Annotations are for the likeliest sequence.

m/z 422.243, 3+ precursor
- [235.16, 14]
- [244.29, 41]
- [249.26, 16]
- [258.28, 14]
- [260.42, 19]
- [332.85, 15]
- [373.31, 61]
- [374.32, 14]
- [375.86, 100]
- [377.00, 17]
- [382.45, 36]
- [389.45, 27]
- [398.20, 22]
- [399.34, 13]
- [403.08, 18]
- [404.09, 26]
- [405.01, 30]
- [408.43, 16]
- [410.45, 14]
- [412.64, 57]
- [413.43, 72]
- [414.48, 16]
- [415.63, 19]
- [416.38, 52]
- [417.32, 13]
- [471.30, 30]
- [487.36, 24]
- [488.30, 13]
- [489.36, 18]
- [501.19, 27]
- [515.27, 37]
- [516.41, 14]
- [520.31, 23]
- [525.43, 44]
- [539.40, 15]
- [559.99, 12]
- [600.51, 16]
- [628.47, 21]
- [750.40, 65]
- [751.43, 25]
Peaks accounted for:
373.31 y3 +IIK
520.31 y4 +F
750.40 y6 +N[Deamidated]D
375.86 y6++
525.43 y9++ +ISV
515.27 b5
258.28 b5++
559.99 b10++
398.20 b4-H2O
374.32 y3 isotope
516.41 b5 isotope
751.43 y6 isotope
Suggested sequence: SKISVN[Deamidated]DFIIK
Probability: 0.95
Modifications: deamidation on N6
Elemental formula: C58H97N13O18
Matched intensity: 38%
Cleavages seen: 5 of 10
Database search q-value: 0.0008
Source protein: Dihydrolipoyllysine-residue acetyltransferase component of pyruvate dehydrogenase complex, mitochondrial (DLAT, P10515)
Position in protein: 472-482
Species: Homo sapiens
Observed mass: 1263.707 Da

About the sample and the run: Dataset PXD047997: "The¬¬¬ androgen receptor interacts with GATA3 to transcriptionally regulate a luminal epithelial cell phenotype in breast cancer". Sample species: Homo sapiens. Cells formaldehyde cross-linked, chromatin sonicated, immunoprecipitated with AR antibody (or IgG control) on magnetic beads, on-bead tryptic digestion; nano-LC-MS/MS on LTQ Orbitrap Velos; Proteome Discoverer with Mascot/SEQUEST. Sample conditions: material: breast cancer cell line chromatin; extract: chromatin immunoprecipitation (RIME). Digestion protease: trypsin. How were the spectra acquired? On LTQ Orbitrap Velos, using CID. Fragments were measured at unit resolution, so match them within 0.5 m/z.